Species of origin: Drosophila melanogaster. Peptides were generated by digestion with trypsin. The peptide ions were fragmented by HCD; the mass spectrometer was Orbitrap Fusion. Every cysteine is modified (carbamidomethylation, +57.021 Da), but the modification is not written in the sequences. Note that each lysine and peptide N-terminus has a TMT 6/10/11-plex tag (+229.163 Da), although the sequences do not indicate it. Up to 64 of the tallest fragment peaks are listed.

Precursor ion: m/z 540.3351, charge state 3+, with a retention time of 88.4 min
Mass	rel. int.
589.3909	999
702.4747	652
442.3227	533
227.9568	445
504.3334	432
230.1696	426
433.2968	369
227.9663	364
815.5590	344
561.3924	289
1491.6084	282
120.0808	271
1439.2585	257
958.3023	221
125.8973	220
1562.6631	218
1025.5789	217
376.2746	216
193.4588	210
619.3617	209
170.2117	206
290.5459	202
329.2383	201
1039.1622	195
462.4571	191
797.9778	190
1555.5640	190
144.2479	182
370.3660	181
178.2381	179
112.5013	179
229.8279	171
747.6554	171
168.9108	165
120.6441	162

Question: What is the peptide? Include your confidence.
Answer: VLFLLNADAGK (0.99)

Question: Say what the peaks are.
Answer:
120.0808 immonium F
230.1696 intact tag
329.2383 b1
376.2746 y1
433.2968 y2
442.3227 b2
504.3334 y3
561.3924 a3
589.3909 b3
619.3617 y4
702.4747 b4
815.5590 b5

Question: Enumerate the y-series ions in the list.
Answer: y1, y2, y3 and y4.

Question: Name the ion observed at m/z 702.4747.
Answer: The peak at m/z 702.4747 is b4: the first 4 residues (VLFL), charge 1+.